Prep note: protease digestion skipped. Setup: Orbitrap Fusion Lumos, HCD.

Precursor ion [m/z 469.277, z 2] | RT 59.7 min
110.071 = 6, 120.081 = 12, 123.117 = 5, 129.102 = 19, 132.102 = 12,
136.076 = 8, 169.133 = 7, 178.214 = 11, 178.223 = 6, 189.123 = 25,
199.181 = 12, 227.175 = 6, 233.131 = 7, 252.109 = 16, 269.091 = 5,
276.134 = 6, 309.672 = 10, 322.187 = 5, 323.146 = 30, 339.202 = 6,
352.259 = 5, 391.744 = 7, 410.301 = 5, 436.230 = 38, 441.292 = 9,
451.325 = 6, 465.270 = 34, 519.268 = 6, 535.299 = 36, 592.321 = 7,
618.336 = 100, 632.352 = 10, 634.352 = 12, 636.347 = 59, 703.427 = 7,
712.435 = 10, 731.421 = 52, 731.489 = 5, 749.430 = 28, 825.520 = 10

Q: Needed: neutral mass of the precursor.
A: 936.539 Da; that is (m/z − 1.00728) times 2.

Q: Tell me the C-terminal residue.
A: Residue: alanine (A).

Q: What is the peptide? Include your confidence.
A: {"NHALVTLVA": "99%"}

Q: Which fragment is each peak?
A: imm(H) 110.07, y2 189.12, b2 252.11, b6-H2O++ 309.67, internal HAL 322.19, b3 323.15, b4 436.23, b5 535.30, b6-H2O 618.34, b6 636.35, b7-H2O 731.42, b7 749.43

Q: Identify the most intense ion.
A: m/z 618.336 is identified as b6-H2O, representing the first 6 residues (NHALVT), charge 1+ after loss of water.

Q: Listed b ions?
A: b2, b3, b4, b5, b6 and b7.

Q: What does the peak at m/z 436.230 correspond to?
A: The signal at m/z 436.230 corresponds to b4, namely the first 4 residues (NHAL), charge 1+.

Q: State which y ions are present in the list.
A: y2.